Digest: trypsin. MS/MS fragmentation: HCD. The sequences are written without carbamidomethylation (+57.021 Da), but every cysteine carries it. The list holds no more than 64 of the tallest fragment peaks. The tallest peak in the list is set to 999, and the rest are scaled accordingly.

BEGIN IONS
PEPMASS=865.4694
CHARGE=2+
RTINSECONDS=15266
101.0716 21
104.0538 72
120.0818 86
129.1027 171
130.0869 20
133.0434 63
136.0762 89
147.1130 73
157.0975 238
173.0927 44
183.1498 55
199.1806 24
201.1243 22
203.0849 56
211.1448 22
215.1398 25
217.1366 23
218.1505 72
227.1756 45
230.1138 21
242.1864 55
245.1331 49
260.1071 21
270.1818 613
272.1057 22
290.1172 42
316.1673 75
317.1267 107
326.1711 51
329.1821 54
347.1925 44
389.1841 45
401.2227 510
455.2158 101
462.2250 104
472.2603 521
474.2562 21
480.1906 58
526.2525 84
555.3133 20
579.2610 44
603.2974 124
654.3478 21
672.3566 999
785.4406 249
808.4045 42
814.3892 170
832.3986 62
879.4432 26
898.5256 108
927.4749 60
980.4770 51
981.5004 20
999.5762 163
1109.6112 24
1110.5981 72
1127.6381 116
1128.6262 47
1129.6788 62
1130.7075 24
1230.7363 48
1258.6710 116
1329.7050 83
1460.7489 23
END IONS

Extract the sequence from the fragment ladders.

With a charge of 2+, the precursor at m/z 865.4694 amounts to 1728.924 Da as a neutral molecule.

y ions: C-terminus first, starting mass water plus a proton (19.018):
y1 147.1130: +128.0952 = K
y2 218.1505: +71.0375 = A
y3 347.1925: +129.0420 = E
y4 462.2250: +115.0325 = D
y6 672.3566: +210.1316 = possibly L/I + P
y7 785.4406: +113.0840 = L/I
y8 898.5256: +113.0850 = L/I
y9 999.5762: +101.0506 = T
y10 1127.6381: +128.0619 = Q
y11 1258.6710: +131.0329 = M
y12 1329.7050: +71.0340 = A
y13 1460.7489: +131.0439 = M
Final y -> MH+: 269.18 = possibly L/I + R

The b-ion series, read from the N-terminus, with a start of 1.007 (one proton):
b(n) 157.0975: +156.0902 = possibly R, or G + V
b(n) 270.1818: +113.0843 = L/I
b(n) 401.2227: +131.0409 = M
b(n) 472.2603: +71.0376 = A
b(n) 603.2974: +131.0371 = M
b(n) 832.3986: +229.1012 = possibly Q + T

These steps get as far as [156.0902]LMAMQTLL[210.1316]DEAK, leaving the gaps open. L = Leu or Ile.

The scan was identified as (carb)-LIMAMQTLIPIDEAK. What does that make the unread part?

The gap of 156.0902 is (carb)-L, calculated 156.090.
The gap of 210.1316 is PI, calculated 210.137.
Calculated mass 1728.915 Da; observed 1728.924 Da.

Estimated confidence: 0.99
Peak identities: 672.3566 y6, 270.1818 b2, 472.2603 b4, 401.2227 b3, 785.4406 y7, 157.0975 b1, 129.1027 a1, 814.3892 b7-H2O, 999.5762 y9, 603.2974 b5, 1258.6710 y11, 1127.6381 y10, 898.5256 y8, 462.2250 y4, 455.2158 int PIDE, 526.2525 int PIDEA, 1329.7050 y12, 316.1673 int IMA, 147.1130 y1, 104.0538 immonium M, 1110.5981 y10-NH3, 218.1505 y2, 832.3986 b7, 927.4749 b8-H2O, 203.0849 int MA, 183.1498 int IP-CO, 242.1864 a2, 329.1821 y3-H2O, 326.1711 int PID, 245.1331 int IM, 227.1756 int LI, 347.1925 y3, 215.1398 int TL, 199.1806 int LI-CO, 1109.6112 y10-H2O, 217.1366 int IM-CO, 1460.7489 y13, 211.1448 int IP, 201.1243 y2-NH3, 230.1138 int QT, 260.1071 int MQ, 654.3478 y6-H2O, 101.0716 immonium Q, 555.3133 y10-H2O++, 130.0869 y1-NH3